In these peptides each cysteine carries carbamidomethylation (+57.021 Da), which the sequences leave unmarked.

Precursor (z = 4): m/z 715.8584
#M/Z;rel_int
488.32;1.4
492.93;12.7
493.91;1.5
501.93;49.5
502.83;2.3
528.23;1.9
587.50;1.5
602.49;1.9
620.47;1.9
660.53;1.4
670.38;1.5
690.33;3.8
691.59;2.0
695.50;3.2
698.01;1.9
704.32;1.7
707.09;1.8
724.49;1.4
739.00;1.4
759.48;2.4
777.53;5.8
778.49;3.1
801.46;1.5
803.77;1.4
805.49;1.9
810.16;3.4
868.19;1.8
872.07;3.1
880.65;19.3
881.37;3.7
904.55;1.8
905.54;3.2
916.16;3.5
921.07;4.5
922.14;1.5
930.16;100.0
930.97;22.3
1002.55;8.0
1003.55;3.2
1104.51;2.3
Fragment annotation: 690.33 -> y6, 777.53 -> y7 +S, 905.54 -> y8 +Q, 501.93 -> y9++ +P, 880.65 -> b14++, 930.16 -> b15++ +V, 492.93 -> y9-H2O++
Peptide candidates:
#1 EVIHYNYTHWPDFGVPQSPSVFLK - 90%
Chemical formula: C137H190N32O36
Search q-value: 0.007
Order taken from the database: E1-G14, P19-K24

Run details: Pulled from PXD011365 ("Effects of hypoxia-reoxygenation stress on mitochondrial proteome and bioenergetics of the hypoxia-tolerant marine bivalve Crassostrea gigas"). This sample is of Magallana gigas origin. Experimental condition: material: gill mitochondria; extract: phosphoprotein-enriched mitochondrial proteins. The proteins underwent trypsin digestion. Expect fragment mass errors of up to 0.5 m/z.